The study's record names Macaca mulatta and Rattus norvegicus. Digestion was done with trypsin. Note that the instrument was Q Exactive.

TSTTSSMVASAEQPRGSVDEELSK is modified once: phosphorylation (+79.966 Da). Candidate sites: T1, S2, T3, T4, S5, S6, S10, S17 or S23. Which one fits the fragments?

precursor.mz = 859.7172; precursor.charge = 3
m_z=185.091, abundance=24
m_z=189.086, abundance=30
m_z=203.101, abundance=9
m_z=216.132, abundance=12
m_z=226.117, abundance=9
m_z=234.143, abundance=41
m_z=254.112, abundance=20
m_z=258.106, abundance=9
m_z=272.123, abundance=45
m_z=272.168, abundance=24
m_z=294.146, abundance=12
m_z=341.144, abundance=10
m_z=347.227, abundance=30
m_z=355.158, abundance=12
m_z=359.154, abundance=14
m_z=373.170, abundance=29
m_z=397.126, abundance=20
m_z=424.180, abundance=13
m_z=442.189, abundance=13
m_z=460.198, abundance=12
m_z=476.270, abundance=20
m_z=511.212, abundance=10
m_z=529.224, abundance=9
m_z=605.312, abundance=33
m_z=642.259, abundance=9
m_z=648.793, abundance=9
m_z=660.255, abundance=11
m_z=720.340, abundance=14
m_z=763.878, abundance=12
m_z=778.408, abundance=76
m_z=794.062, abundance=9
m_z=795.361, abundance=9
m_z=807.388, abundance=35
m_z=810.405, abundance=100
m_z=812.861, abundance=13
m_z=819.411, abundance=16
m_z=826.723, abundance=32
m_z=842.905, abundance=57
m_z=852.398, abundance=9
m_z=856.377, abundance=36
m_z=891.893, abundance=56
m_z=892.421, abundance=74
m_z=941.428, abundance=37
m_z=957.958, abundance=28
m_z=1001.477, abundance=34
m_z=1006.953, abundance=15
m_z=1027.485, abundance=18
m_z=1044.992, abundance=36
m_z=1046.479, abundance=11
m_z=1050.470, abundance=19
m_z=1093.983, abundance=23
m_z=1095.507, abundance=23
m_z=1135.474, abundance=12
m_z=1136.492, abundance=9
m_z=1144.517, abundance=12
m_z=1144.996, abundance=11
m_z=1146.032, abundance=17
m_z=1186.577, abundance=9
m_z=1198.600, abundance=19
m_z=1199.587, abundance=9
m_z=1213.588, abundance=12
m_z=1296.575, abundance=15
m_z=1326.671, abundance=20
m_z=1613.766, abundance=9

The location is S17: TSTTSSMVASAEQPRGS(+79.97)VDEELSK. S17 accounts for y2 at 234.143, y3 at 347.227 and y5 at 605.312, which S23 cannot do. Placement on S17 fits y11^2 at 648.793, y14^2 at 812.861 and y11 at 1296.575; placement on S10 does not. Localization to S17 is in line with y15^2 at 856.377, y16^2 at 891.893 and y17^2 at 941.428; localization to S6 is not.

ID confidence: 99%
Interpreted peaks:
185.091: internal TT-18
189.086: b2
203.101: internal TT
216.132: y2-18
226.117: internal QP
234.143: y2
258.106: internal EQ
272.123: b3-18
347.227: y3
355.158: internal EQP
359.154: internal ASAE
373.170: b4-18
460.198: b5-18
476.270: y4
605.312: y5
648.793: y11^2
720.340: y6
763.878: y14-98^2
795.361: b8
807.388: y15-98^2
812.861: y14^2
819.411: y7
842.905: y16-98^2
856.377: y15^2
891.893: y16^2
941.428: y17^2
957.958: y18-98^2
1001.477: y19-98^2
1006.953: y18^2
1044.992: y20-98^2
1050.470: y19^2
1093.983: y20^2
1095.507: y21-98^2
1135.474: b12-18
1144.517: y21^2
1146.032: y22-98^2
1198.600: y11-98
1296.575: y11
1326.671: y12-98
1613.766: y15-98